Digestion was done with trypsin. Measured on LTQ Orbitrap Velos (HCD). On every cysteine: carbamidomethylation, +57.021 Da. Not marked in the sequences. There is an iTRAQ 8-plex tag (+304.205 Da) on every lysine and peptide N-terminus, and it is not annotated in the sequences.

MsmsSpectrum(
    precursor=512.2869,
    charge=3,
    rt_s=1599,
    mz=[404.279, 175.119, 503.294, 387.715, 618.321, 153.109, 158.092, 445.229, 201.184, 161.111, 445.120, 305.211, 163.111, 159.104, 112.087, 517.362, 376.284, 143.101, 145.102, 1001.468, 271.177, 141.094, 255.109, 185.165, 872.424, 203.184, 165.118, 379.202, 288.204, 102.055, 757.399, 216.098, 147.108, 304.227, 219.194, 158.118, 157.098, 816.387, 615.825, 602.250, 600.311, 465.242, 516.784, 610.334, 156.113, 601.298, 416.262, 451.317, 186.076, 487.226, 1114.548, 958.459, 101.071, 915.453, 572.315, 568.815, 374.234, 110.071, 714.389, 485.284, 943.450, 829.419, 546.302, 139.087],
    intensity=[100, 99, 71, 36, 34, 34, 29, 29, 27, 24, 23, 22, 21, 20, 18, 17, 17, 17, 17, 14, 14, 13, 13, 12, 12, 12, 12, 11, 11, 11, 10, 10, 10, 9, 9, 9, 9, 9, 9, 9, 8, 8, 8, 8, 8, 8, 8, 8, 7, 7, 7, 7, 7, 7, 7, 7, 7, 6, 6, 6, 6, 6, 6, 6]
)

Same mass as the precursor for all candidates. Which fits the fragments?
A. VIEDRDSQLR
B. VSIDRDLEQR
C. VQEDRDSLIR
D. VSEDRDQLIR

Option A: VIEDRDSQLR. Per candidate, the matched b and y ions number 10 for A, 2 for B, 3 for C and 3 for D.

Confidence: confident, 99%
Fragment assignments: 175.12 y1+, 288.20 y2+, 416.26 y3+, 503.29 y4+, 618.32 y5+, 387.72 y6++, 445.23 y7++, 404.28 b1+, 517.36 b2+, 516.78 b6++, 158.09 y1-NH3+, 271.18 y2-NH3+, 485.28 y4-H2O+, 600.31 y5-H2O+, 601.30 y5-NH3+, 757.40 y6-NH3+, 379.20 y6-NH3++, 872.42 y7-NH3+, 1001.47 y8-NH3+, 1114.55 y9-NH3+, 376.28 a1+, 216.10 int SQ, 487.23 int RDSQ, 101.07 Q immonium, 102.06 E immonium, 112.09 R-NH3 immonium, 305.21 cleaved tag